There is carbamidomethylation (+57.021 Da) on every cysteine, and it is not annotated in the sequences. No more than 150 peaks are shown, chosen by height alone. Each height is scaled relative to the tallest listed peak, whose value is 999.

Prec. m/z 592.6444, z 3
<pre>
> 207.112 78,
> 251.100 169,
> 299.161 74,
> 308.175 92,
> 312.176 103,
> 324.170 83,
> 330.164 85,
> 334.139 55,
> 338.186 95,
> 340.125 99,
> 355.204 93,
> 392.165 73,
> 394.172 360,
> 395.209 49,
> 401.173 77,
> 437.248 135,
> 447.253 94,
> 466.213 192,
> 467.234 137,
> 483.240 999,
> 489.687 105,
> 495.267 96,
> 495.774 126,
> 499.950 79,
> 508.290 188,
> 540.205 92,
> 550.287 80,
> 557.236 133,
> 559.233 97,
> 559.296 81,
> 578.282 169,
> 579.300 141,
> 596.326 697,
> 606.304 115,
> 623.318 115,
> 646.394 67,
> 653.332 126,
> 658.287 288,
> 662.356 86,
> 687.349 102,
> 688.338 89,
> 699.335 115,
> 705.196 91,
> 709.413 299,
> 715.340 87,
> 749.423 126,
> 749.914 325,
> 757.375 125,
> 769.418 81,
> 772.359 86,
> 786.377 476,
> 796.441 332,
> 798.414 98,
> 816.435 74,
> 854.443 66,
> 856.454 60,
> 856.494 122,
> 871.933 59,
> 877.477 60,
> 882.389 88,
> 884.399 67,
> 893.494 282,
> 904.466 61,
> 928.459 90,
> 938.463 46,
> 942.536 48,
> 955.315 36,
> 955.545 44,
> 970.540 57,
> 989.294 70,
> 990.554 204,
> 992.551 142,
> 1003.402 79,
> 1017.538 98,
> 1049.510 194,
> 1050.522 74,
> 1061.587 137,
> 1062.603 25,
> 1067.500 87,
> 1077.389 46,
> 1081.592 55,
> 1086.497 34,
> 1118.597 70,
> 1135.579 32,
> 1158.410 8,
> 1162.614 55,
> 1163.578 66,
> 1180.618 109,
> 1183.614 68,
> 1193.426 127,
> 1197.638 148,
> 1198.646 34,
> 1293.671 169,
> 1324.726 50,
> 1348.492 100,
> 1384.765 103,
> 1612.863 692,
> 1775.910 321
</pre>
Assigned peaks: 312.176 y2, 483.240 y4, 596.326 y5, 709.413 y6, 355.204 y6++, 796.441 y7, 893.494 y8, 447.253 y8++, 990.554 y9, 495.774 y9++, 1061.587 y10, 1384.765 y13, 749.423 y14++, 499.950 y14+++, 1612.863 y15, 578.282 b5, 715.340 b6, 786.377 b7, 1067.500 b10, 1180.618 b11, 1293.671 b12, 466.213 y4-NH3, 579.300 y5-NH3, 798.414 y15-NH3++, 1049.510 b10-H2O, 251.100 a2, 550.287 a5, 687.349 a6, 1775.910 prec, 437.248 internal LSVH, 1050.522 b10-H2O isotope
Putative peptide: YDLSVHAPPSIIGNHR
Match confidence: 0.99
Chemical formula: C79H122N24O23 | Monoisotopic mass: 1774.9115 Da | Error: -0.1 ppm | Matched intensity: 53% | Cleavages seen: 12 of 15 | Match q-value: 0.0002 | Source protein: Hemicentin-1 (HMCN1, Q96RW7) | Residues: 2376-2391 | Observed mass: 1774.911 Da

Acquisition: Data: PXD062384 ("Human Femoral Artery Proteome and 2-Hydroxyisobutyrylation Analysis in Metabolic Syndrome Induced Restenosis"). Organism of origin: Homo sapiens. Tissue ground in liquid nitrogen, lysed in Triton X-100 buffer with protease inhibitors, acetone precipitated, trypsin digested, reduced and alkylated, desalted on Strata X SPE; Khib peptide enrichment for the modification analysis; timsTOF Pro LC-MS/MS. enzyme=trypsin. These spectra were measured on timsTOF Pro. Peaks come from MaxQuant's processed lists, in which most multiply charged fragments are given as 1+.